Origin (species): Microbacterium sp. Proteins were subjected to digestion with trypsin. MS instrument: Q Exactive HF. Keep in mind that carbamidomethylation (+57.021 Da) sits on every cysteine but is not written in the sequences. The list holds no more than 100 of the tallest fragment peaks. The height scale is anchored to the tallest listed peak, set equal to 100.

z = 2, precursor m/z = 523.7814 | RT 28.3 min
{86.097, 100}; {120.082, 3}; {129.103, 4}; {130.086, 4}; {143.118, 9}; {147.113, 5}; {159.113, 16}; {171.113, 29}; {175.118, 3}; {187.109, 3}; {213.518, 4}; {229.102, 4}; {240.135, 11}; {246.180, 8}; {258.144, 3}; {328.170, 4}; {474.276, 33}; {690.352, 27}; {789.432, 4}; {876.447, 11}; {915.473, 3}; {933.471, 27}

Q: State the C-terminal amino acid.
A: Residue: lysine (K).

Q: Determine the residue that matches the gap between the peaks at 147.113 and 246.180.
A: The separation is 99.067, consistent with valine (V) at residue mass 99.068.

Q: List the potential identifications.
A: IGSVSEPMVK
Assignment confidence: confident

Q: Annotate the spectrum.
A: 86.097 [immonium L/I] | 129.103 [y1-H2O] | 130.086 [y1-NH3] | 143.118 [a2] | 147.113 [y1] | 159.113 [int. SV-CO] | 171.113 [b2] | 187.109 [int. SV] | 229.102 [int. PM] | 240.135 [b3-H2O] | 246.180 [y2] | 258.144 [b3] | 328.170 [int. PMV] | 474.276 [y4] | 690.352 [y6] | 789.432 [y7] | 876.447 [y8] | 915.473 [y9-H2O] | 933.471 [y9]

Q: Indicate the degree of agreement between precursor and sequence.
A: The theoretical m/z is 523.7812, which gives an error of +0.4 ppm.

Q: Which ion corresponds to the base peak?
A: The signal at m/z 86.097 corresponds to immonium L/I, namely the immonium ion of leucine or isoleucine.